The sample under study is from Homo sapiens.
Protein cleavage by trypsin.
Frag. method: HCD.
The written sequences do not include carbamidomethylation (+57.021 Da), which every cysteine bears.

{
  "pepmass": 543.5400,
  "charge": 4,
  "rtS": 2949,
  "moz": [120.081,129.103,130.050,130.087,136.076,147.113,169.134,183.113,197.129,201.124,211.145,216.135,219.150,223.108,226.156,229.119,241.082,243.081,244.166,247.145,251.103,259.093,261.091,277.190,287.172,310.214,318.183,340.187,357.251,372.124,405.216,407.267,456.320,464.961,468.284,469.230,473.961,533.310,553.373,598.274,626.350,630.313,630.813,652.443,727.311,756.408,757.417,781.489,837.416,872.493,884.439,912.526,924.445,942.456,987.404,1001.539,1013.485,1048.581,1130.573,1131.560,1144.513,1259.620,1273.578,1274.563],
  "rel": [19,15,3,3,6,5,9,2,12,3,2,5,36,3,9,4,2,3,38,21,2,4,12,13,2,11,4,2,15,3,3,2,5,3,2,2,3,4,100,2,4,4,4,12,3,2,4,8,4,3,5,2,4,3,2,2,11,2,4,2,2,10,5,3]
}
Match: FVASKPLEEEEMEVPVLPK, 99%
Chemical formula: C99H159N21O31S
Monoisotopic mass: 2170.1232 Da
Bonds covered: 15 of 18
Protein match: Nuclear pore complex protein Nup153 (NUP153, P49790)
Organism: Homo sapiens
Order not fixed by the main ion series: F1-V2, P6-E8
Ions assigned: F immonium = 120.081 | y1-H2O = 129.103 | y1-NH3 = 130.087 | y1 = 147.113 | int. VP-CO = 169.134 | int. VP = 197.129 | int. EV-CO = 201.124 | int. PL = 211.145 | int. SK = 216.135 | a2 = 219.150 | y2-H2O = 226.156 | int. EV = 229.119 | int. EE-H2O = 241.082 | int. EM-H2O = 243.081 | y2 = 244.166 | b2 = 247.145 | int. EE = 259.093 | int. EM = 261.091 | y5^2+ = 277.190 | int. ASK = 287.172 | int. PVL = 310.214 | b3 = 318.183 | int. PLE = 340.187 | y3 = 357.251 | b4 = 405.216 | int. PVLP = 407.267 | y4 = 456.320 | int. KPLE = 468.284 | int. PLEE = 469.230 | b5 = 533.310 | y5 = 553.373 | int. PLEEE = 598.274 | b11^2+ = 630.313 | b11^2+ isotope = 630.813 | y6 = 652.443 | y7 = 781.489 | b8 = 872.493 | y8 = 912.526 | b9 = 1001.539 | b10 = 1130.573 | b11 = 1259.620